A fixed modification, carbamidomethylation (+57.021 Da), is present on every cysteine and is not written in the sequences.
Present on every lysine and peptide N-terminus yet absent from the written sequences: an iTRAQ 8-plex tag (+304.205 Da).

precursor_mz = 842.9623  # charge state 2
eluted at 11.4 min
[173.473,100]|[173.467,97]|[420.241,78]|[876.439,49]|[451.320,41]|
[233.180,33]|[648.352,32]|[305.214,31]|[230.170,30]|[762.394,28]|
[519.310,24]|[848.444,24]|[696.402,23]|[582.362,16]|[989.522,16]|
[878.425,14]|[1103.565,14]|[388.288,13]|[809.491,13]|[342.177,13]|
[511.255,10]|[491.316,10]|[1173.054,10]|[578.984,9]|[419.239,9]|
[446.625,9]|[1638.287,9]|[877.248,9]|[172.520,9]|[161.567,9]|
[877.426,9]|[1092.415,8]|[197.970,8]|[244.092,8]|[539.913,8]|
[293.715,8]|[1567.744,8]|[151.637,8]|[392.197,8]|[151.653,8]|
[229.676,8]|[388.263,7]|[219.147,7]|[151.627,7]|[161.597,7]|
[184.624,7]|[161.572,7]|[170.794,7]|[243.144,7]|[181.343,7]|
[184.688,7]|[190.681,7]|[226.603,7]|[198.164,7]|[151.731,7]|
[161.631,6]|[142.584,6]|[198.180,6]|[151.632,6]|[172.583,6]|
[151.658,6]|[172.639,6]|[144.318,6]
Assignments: 305.21 intact tag | 342.18 int NNL | 420.24 b1 | 451.32 y1 | 491.32 a2 | 519.31 b2 | 582.36 y2 | 648.35 b3 | 696.40 y3 | 762.39 b4 | 809.49 y4 | 848.44 a5 | 876.44 b5 | 989.52 b6 | 1103.57 b7
Call: DVENNLNMK (secure)
Chemical formula: C57[13C]14H121N19[15N]2O23S
Theoretical neutral mass: 1683.9075 Da
Precursor error: +1.5 ppm
Explained intensity: 41%
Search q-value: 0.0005
From protein: Histidine biosynthesis trifunctional protein (HIS4, P00815)
Position in protein: 319-327
Species: Saccharomyces cerevisiae
Stretches of unproven order: none

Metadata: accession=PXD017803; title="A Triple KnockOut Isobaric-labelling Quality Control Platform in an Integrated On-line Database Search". Organism of origin: Saccharomyces cerevisiae. Digestion was done with trypsin. Ions fragmented via HCD.